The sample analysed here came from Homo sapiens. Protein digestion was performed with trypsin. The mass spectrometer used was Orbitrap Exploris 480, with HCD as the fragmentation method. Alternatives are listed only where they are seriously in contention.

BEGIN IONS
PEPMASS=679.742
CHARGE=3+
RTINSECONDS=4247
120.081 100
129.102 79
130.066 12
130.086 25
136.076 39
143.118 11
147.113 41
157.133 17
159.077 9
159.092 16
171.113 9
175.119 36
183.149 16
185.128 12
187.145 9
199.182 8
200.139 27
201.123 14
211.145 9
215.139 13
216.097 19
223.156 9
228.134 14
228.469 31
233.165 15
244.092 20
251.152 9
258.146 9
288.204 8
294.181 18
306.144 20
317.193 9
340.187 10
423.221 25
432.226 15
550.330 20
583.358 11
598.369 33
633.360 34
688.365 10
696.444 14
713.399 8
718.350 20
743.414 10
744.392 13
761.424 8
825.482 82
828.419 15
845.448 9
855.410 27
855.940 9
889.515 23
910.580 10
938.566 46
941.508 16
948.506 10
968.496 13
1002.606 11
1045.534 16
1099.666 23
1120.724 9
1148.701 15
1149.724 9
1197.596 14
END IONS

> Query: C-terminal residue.
Lysine, i.e. K.

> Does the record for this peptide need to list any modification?
Negative.

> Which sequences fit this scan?
* AIREIIELPLKQPELFK: 99%

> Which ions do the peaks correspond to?
- 147.113: y1+
- 294.181: y2+
- 633.360: y5+
- 761.424: y6+
- 889.515: y7+
- 1002.606: y8+
- 550.330: y9++
- 185.128: b2+
- 583.358: b5+
- 696.444: b6+
- 825.482: b7+
- 938.566: b8+
- 1148.701: b10+
- 129.102: y1-H2O+
- 130.086: y1-NH3+
- 743.414: y6-H2O+
- 744.392: y6-NH3+
- 157.133: a2+
- 183.149: internal LP-CO
- 211.145: internal LP
- 340.187: internal ELP
- 120.081: immonium F

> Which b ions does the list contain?
b2, b5, b6, b7, b8 and b10.

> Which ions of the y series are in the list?
y1, y2, y5, y6, y7, y8 and y9.